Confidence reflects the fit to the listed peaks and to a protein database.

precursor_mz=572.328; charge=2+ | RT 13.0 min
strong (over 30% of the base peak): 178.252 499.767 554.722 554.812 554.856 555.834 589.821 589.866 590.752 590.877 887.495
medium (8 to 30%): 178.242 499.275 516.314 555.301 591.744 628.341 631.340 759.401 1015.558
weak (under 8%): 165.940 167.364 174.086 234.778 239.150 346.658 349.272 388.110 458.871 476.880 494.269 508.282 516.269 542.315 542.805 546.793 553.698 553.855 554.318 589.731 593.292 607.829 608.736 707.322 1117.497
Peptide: KQKQDVIER (prob. 99%)
Formula: C48H86N16O16
Calculated monoisotopic mass: 1142.6408 Da
Matched intensity: 22%
Taxon: Homo sapiens
Matched peaks: y8-NH3++ = 499.767 | y7 = 887.495 | y4 = 516.314 | y6 = 759.401 | y8-H2O++ = 499.275 | b5 = 628.341 | y5 = 631.340 | y8 = 1015.558 | y8++ = 508.282 | b2-H2O = 239.150

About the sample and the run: Sampled organism(s): Homo sapiens. The sample: material: CD34-enriched hematopoietic progenitor cells from mobilized blood; clinical group: benign (no hematological malignancy); extract: HLA class I peptides (W6/32 immunoaffinity); method: nano-LC-MS/MS, Orbitrap Fusion Lumos, CID, positive. Undigested sample; no protease applied. Peptides were fragmented with CID.